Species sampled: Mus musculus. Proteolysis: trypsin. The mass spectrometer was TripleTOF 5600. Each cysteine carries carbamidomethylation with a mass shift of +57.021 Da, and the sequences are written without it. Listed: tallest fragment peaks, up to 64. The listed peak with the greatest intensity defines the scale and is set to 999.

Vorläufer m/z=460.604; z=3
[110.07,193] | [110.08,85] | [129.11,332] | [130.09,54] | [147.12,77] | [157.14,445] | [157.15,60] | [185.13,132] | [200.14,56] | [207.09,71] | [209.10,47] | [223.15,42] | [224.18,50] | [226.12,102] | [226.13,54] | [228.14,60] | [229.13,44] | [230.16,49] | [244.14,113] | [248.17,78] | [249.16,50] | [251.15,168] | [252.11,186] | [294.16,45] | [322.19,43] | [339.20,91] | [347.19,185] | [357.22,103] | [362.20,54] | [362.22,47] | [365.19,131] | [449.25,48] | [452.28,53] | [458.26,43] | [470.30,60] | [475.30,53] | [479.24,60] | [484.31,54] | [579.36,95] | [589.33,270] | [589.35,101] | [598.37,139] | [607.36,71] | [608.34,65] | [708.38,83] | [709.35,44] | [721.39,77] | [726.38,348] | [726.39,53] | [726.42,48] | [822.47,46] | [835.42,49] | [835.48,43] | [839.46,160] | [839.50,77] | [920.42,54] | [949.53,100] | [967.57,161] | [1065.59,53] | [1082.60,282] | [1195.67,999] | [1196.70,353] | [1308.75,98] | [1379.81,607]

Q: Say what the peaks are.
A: y3 +NTK = 362.20; y4 +L = 475.30; y5 +N = 589.33; y6 +H = 726.39; y7 +L = 839.46; y8 +K = 967.57; y9 +D = 1082.60; y10 +L = 1195.67; y11 +I = 1308.75; y1-NH3 = 130.09; y4-NH3 = 458.26; y6-H2O = 708.38; y6-NH3 = 709.35; b11-H2O^2+ = 608.34; a2 = 157.14; precursor = 1379.81; internal LHN = 365.19; internal ILDK = 470.30; Imm-H = 110.07

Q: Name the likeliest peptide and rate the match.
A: AILDKLHNLNTK
Est. probability: 99%

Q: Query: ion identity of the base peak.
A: m/z 1195.67 is assigned as y10, that is, the last 10 residues (LDKLHNLNTK), charge 1+.

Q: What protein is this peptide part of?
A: Alpha-amylase 1 (Amy1, P00687), residues 224 to 235.

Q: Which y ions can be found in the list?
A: y3, y4, y5, y6, y7, y8, y9, y10 and y11.

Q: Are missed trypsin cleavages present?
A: Missed after K5; count 1.